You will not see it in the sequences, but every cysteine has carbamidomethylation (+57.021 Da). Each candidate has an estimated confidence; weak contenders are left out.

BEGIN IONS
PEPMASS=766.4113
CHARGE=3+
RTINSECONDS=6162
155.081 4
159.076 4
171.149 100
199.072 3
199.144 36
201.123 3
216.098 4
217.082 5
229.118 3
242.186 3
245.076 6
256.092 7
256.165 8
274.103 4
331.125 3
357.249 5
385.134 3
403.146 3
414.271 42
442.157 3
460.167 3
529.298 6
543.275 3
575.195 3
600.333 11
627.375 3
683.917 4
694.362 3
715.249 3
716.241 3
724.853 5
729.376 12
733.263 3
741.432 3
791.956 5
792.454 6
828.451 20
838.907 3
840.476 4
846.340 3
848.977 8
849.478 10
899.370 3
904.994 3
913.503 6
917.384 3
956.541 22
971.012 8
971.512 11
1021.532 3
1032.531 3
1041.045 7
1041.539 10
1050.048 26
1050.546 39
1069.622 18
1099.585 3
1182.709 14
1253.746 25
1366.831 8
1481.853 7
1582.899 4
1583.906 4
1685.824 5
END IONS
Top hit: VVGTDENTDIALLKVEADGPLK
Est. probability: 99%
Close rivals: none in contention
Protein: Probable periplasmic serine endoprotease DegP-like (SPO1333, Q5LTS9)
Taxon: Ruegeria pomeroyi
Precursor neutral mass: 2296.212 Da
Residues whose order the peaks leave open: T4-D5, P20-K22
Matched peaks:
155.081  int. GP
159.076  int. GT
171.149  a2
199.072  int. TD-H2O
199.144  b2
201.123  int. DI-CO
216.098  int. NT
217.082  int. TD
229.118  int. DI
242.186  y2-H2O
245.076  int. DE
256.092  int. GTD-H2O
256.165  b3
274.103  int. GTD
331.125  int. NTD
357.249  y3
403.146  int. GTDE
414.271  y4
460.167  int. TDEN
529.298  y5
600.333  y6
627.375  y12++
683.917  y13++
729.376  y7
741.432  y14++
791.956  y15++
792.454  y15++ isotope
828.451  y8
848.977  y16++
849.478  y16++ isotope
904.994  y17-NH3++
913.503  y17++
956.541  y9
1021.532  y19++
1041.045  y20-H2O++
1041.539  y20-NH3++
1050.048  y20++
1050.546  y20++ isotope
1069.622  y10
1099.585  y21++
1182.709  y11
1253.746  y12
1366.831  y13
1481.853  y14
1582.899  y15
1583.906  y15 isotope

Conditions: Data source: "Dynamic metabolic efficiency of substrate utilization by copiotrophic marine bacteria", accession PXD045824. The study covers Alteromonas macleodii and Ruegeria pomeroyi DSS-3. Sample details: strain: DSS-3; material: cells; medium: acetate. Proteins were digested with trypsin. Acquired on Orbitrap Fusion.